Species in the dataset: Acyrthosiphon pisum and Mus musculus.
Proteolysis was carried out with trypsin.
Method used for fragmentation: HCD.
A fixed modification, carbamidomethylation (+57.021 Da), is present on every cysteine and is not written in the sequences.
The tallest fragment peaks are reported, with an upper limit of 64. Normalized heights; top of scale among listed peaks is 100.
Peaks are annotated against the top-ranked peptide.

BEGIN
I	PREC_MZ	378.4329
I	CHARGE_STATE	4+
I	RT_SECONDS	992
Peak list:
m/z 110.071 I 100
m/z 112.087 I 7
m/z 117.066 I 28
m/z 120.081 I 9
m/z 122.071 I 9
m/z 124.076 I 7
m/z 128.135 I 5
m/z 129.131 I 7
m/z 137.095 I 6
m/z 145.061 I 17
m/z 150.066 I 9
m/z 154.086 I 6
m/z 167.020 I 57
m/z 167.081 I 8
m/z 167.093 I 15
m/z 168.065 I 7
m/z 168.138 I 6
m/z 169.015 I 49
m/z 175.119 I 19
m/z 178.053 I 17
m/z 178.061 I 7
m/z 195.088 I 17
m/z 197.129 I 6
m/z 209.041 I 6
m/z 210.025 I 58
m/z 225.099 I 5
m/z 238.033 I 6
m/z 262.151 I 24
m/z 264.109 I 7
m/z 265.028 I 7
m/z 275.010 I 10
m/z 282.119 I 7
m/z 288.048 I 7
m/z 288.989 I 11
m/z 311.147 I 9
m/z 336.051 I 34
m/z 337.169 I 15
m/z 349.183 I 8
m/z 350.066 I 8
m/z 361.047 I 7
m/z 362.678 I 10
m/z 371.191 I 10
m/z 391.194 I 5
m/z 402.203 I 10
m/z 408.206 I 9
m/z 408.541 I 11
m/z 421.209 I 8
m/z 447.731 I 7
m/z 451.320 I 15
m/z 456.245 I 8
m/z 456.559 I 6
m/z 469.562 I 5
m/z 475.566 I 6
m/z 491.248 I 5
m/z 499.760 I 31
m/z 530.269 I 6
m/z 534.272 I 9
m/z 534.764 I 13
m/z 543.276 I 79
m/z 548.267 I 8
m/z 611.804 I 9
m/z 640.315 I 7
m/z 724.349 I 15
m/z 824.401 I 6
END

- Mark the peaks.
  y1 (175.12), y2 (262.15), y3 (391.19), y6^2+ (371.19), y8^2+ (456.25), y9^2+ (499.76), y10^2+ (543.28), y11^2+ (611.80), y11^3+ (408.21), y12^2+ (640.32), b2 (145.06), y4-NH3 (530.27), y6-NH3 (724.35), y6-NH3^2+ (362.68), y8-NH3^2+ (447.73), y9-NH3^2+ (491.25), y10-H2O^2+ (534.27), y10-NH3^2+ (534.76), a2 (117.07), int(GH-CO) (167.09), int(GH) (195.09), int(HS) (225.10), int(SGH-H2O) (264.11), int(SGH) (282.12), imm(H) (110.07), imm(R-NH3) (112.09), y11^3+ 13C (408.54)

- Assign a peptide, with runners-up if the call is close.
  SGSGHSSGLGHRESR
ID confidence: confident, 99%

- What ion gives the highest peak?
  The peak at m/z 110.071 is imm(H): the immonium ion of histidine.

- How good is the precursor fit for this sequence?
  The theoretical m/z is 378.4331, which gives an error of -0.5 ppm.

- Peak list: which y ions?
  y1, y2, y3, y6, y8, y9, y10, y11 and y12.

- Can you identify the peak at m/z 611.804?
  What appears at m/z 611.804 is y11^2+, namely the last 11 residues (HSSGLGHRESR), charge 2+.